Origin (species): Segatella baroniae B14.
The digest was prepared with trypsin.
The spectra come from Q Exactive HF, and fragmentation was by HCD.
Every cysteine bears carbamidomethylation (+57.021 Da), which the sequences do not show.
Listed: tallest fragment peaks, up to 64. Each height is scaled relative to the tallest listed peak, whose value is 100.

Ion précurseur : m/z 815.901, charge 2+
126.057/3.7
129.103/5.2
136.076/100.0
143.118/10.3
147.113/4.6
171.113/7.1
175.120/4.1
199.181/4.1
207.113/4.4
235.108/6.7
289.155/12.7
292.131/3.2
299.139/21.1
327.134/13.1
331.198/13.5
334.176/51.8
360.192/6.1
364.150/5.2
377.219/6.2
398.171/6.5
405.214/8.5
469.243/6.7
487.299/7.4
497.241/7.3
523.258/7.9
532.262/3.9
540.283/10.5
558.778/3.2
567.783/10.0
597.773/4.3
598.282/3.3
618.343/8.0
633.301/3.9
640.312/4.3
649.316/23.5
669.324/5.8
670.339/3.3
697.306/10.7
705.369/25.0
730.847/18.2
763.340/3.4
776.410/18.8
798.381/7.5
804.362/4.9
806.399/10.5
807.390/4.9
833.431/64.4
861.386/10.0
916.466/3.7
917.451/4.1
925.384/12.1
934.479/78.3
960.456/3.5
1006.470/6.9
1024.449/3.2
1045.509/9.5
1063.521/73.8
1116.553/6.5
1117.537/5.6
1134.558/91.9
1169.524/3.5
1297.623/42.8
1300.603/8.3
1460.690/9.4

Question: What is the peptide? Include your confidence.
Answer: GLYYAETGASMRPSK
Match confidence: firm, 99%

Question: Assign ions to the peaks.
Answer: y1 147.113, y3 331.198, y4 487.299, y5 618.343, y6 705.369, y7 776.410, y8 833.431, y9 934.479, y10 1063.521, y10++ 532.262, y11 1134.558, y11++ 567.783, y12 1297.623, y12++ 649.316, y13 1460.690, y13++ 730.847, b2 171.113, b3 334.176, b4 497.241, b12 1300.603, y1-H2O 129.103, y9-H2O 916.466, y9-NH3 917.451, y10-H2O 1045.509, y10-H2O++ 523.258, y11-H2O 1116.553, y11-NH3 1117.537, y11-H2O++ 558.778, y12-H2O++ 640.312, a2 143.118, a4 469.243, precursor-NH3++ 807.390, int. YA-CO 207.113, int. YA 235.108, int. YY-CO 299.139, int. YY 327.134, int. YAE 364.150, int. YYA 398.171, imm Y 136.076

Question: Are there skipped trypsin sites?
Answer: No missed sites.

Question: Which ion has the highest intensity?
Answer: What appears at m/z 136.076 is imm Y, namely the immonium ion of tyrosine.